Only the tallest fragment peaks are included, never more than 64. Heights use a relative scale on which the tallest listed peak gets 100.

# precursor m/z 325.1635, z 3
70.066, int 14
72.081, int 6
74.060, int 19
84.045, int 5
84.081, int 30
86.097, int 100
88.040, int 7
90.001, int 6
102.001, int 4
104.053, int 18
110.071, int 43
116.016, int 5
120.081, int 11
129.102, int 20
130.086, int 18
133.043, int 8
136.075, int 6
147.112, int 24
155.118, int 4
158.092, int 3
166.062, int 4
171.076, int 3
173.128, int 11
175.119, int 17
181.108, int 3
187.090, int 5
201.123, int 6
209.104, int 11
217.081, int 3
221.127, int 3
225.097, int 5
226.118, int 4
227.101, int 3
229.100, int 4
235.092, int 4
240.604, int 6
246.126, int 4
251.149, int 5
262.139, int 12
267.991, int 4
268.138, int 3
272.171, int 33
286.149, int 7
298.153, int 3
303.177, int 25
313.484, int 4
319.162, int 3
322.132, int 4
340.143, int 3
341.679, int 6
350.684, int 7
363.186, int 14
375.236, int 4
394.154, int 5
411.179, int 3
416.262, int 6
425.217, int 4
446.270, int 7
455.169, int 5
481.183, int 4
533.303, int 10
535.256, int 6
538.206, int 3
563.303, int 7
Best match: C(+57.02)LHSLTDK (98%)
Modifications: carbamidomethylation on C1
Chemical formula: C40H68N12O14S
Error: -1.2 ppm
Intensity explained: 56%
Protein match: Symplekin (SYMPK, Q92797)
Position in protein: 859-866
Protein's organism: Homo sapiens
Identified fragments: 86.097 [imm(L/I)], 110.071 [imm(H)], 84.081 [imm(K-NH3)], 147.112 [y1], 129.102 [y1-H2O], 74.060 [y1(2+)], 130.086 [y1-NH3], 363.186 [y3], 262.139 [y2], 173.128 [internal SL-CO], 133.043 [a1], 350.684 [y6(2+)], 563.303 [y5], 88.040 [imm(D)], 341.679 [y6-H2O(2+)], 240.604 [b4-H2O(2+)], 201.123 [internal SL], 251.149 [internal LH], 225.097 [internal HS], 246.126 [a2], 411.179 [b3], 217.081 [internal TD], 319.162 [prec-H2O(3+)]

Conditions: Taxonomy: Homo sapiens. Recorded for this sample: strain: K562; treatment: none (nuclear proteome); extract: nuclear extract, FASP digest; method: label-free, SAX fractionation; fraction: SAX pH 11. The sample was digested using trypsin. Ions fragmented via HCD.